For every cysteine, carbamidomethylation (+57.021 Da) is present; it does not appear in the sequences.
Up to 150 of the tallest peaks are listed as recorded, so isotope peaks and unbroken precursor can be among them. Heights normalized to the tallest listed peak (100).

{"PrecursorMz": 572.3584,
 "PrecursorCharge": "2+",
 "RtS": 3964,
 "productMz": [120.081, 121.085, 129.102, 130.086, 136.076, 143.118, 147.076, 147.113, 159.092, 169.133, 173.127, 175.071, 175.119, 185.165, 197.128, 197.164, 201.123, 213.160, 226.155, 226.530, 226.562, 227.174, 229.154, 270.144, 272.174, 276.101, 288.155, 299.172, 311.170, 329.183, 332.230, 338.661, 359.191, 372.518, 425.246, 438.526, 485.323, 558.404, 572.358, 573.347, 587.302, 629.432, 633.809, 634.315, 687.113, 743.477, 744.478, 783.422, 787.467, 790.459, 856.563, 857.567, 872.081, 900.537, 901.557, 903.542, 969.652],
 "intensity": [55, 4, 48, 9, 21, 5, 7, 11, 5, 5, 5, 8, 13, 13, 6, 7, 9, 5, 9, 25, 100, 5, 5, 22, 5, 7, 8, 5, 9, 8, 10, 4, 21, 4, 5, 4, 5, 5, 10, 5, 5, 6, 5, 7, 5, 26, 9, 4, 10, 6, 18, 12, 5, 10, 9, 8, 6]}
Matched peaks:
mz,ion
147.11,y1+
332.23,y3+
558.40,y5+
629.43,y6+
743.48,y7+
856.56,y8+
969.65,y9+
485.32,y9++
175.07,b2+
288.16,b3+
129.10,y1-H2O+
130.09,y1-NH3+
270.14,b3-H2O+
147.08,a2+
572.36,prec++
299.17,int LNA
744.48,y7+ M+1
857.57,y8+ M+1
Candidate sequences: {"SSLLNALIGKK": "80%", "SSLLNALLGKK": "20%"}
The sequence fits with Ile and with Leu.
Neutral mass: 1142.702 Da

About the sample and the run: Sample from Fervidobacterium changbaicum. Sample conditions: strain: CBS-1; genome: CP026721. Cleaved with trypsin. Note that the instrument was Orbitrap Exploris 480.